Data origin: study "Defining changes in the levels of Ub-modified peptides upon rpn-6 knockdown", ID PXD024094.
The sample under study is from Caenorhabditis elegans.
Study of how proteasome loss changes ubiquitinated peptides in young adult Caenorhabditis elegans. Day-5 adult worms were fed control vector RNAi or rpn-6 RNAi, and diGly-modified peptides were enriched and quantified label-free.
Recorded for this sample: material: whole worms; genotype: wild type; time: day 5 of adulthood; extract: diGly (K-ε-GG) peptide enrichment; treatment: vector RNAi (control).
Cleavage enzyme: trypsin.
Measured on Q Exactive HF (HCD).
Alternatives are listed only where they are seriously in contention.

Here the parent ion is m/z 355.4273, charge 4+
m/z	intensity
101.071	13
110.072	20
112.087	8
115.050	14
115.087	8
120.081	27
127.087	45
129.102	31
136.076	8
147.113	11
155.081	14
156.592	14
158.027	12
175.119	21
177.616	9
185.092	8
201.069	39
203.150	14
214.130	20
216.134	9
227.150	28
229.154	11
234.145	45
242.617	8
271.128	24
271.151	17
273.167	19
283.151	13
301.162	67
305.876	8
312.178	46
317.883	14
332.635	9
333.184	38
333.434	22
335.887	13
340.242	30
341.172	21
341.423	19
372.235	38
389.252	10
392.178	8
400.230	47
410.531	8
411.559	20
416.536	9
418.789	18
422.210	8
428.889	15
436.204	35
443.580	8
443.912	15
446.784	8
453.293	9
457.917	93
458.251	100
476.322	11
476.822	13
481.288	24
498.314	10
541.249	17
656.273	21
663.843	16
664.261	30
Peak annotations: y1 +R = 175.119, y2 +H = 312.178, y2++ = 156.592, y4++ +GD = 242.617, y5 +G = 541.249, y5++ = 271.128, y6 +D = 656.273, y12+++ = 422.210, y13++++ +P = 341.172, b2 +GP = 155.081, a2 = 127.087, immonium Q = 101.071, immonium H = 110.072, immonium R-NH3 = 112.087, y13++++ 13C = 341.423
Best match: GPGGRPLQDGGDHR
Posterior probability: 90%
Other contenders: none in contention
Mods: none | Chemical formula: C57H91N23O20 | Monoisotopic mass: 1417.6811 Da | Error: -0.7 ppm | Intensity explained: 21% | Bonds covered: 7 of 13 | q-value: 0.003 | From protein: Probable splicing factor, arginine/serine-rich 3 (rsp-3, Q9NEW6) | Organism: Caenorhabditis elegans | Residues the ladder does not order: G3-Q8, G11-D12